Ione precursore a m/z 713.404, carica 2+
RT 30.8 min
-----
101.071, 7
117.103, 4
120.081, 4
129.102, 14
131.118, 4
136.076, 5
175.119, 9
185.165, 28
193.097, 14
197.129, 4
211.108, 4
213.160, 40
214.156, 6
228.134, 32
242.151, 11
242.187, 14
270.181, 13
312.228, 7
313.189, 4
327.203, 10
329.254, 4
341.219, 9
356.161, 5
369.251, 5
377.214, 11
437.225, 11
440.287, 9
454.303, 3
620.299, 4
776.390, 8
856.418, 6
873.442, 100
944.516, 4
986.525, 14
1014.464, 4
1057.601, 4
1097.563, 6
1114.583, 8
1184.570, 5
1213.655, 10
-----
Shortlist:
1. IVVQLPGVQDTTR, probability 99%
Elemental formula: C62H108N18O20
Calculated mass: 1424.7987 Da
Cleavages seen: 8 of 12
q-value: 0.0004
Measured neutral mass: 1424.793 Da
Order not shown by the fragments: I1-V2, G7-V8, Q9-D10
Interpreted peaks: [(101.07, "imm(Q)"), (175.12, "y1"), (185.17, "a2"), (213.16, "b2"), (214.16, "QL-CO internal"), (228.13, "VQ internal"), (242.15, "QL internal"), (312.23, "b3"), (327.20, "VVQ internal"), (341.22, "VQL internal"), (377.21, "y3"), (437.23, "y8^2"), (440.29, "b4"), (620.30, "y5"), (776.39, "y7"), (856.42, "y8-NH3"), (873.44, "y8"), (986.53, "y9"), (1097.56, "y10-NH3"), (1114.58, "y10"), (1213.66, "y11")]

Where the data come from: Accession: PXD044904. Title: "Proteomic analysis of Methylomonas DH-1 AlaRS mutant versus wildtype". The biological material was derived from Methylomonas sp. Sample conditions: strain: DH-1; material: cells; medium: nitrate mineral salts medium with 20% methane. Protease used: trypsin. These are HCD spectra acquired on Q Exactive Plus.